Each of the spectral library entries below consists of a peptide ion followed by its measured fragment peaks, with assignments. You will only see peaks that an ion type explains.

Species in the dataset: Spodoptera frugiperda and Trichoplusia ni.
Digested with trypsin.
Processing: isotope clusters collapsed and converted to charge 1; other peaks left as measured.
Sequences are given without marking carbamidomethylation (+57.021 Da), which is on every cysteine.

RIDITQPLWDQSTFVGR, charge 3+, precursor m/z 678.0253
    mz[120.080]=14 [Imm-F]
    mz[159.092]=217 [Imm-W]
    mz[175.119]=27 [y1+]
    mz[183.149]=137 [internal PL-CO]
    mz[211.145]=38 [internal PL]
    mz[232.140]=92 [y2+]
    mz[302.114]=23 [internal WD]
    mz[331.207]=20 [y3+]
    mz[355.202]=89 [b6-H2O++]
    mz[364.207]=24 [b6++]
    mz[385.219]=73 [b3+]
    mz[412.736]=67 [b7++]
    mz[478.274]=68 [y4+]
    mz[498.302]=101 [b4+]
    mz[512.252]=19 [internal PLWD]
    mz[579.327]=109 [y5+]
    mz[581.340]=212 [b5-H2O+]
    mz[599.351]=98 [b5+]
    mz[666.357]=253 [y6+]
    mz[699.414]=100 [a6+]
    mz[709.395]=20 [b6-H2O+]
    mz[727.411]=999 [b6+]
    mz[777.394]=69 [y7-NH3+]
    mz[794.418]=314 [y7+]
    mz[937.548]=504 [b8+]
    mz[1077.505]=30 [y9-H2O+]
    mz[1095.521]=748 [y9+]
    mz[1123.624]=54 [b9+]
    mz[1208.602]=35 [y10+]
    mz[1238.633]=34 [b10+]
    mz[1305.653]=138 [y11+]
ID confidence: 99%